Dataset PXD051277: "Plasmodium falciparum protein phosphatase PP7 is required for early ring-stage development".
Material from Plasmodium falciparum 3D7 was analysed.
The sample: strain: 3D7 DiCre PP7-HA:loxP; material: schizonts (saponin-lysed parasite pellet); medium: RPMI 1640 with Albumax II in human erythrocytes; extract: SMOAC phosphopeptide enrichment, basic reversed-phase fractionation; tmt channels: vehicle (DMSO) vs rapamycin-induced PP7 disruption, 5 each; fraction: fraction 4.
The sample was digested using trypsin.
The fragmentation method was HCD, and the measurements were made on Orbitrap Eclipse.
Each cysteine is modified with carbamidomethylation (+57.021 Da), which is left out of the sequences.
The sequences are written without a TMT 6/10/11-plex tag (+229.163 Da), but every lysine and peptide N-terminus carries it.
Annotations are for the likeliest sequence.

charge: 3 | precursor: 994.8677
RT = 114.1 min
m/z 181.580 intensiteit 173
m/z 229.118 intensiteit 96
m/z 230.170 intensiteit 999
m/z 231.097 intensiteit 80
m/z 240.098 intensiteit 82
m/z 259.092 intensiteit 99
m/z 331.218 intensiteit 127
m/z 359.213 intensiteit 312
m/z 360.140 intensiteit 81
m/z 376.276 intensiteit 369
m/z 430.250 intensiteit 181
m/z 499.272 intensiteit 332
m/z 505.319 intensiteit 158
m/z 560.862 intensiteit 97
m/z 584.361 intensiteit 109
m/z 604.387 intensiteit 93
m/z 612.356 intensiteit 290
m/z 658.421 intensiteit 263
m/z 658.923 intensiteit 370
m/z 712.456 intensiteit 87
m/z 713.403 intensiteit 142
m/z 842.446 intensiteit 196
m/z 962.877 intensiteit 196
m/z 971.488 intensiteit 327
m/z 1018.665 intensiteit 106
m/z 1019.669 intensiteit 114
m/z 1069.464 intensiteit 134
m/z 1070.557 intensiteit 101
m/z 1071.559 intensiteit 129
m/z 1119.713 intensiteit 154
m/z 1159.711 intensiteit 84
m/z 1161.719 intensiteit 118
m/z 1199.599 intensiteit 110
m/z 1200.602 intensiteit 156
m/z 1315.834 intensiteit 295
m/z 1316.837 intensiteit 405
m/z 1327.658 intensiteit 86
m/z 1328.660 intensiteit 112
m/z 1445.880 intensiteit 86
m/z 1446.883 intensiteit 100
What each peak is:
- tag ion, 230.170
- y8 M+1, 1316.837
- y8^2 M+1, 658.923
- y1, 376.276
- b3-98, 499.272
- b7-98, 971.488
- b1, 359.213
- y8, 1315.834
- b4-98, 612.356
- y8^2, 658.421
- b6-98, 842.446
- b2, 430.250
- y2, 505.319
- b9-98 M+1, 1200.602
- y6, 1119.713
- b5-98, 713.403
- b7, 1069.464
- b8-98 M+1, 1071.559
- a1, 331.218
- y5 M+1, 1019.669
- b10-98 M+1, 1328.660
- b9-98, 1199.599
- y5, 1018.665
- b8-98, 1070.557
- int(EE), 259.092
- int(EV), 229.118
- y3, 604.387
- int(PVTGK), 712.456
- b10-98, 1327.658
- int(TEE), 360.140
- int(TE), 231.097
Best hit: EAS[+79.9663]ITEEVEQIEPVTGKVEK - 75%; EASIT[+79.9663]EEVEQIEPVTGKVEK - 20%
The fragments leave the site open.
Source protein: Antigen 332, DBL-like protein (PF3D7_1149000, Q8IHN4)
Residues: 1387-1406
Protein's organism: Plasmodium falciparum
Measured neutral mass: 2981.581 Da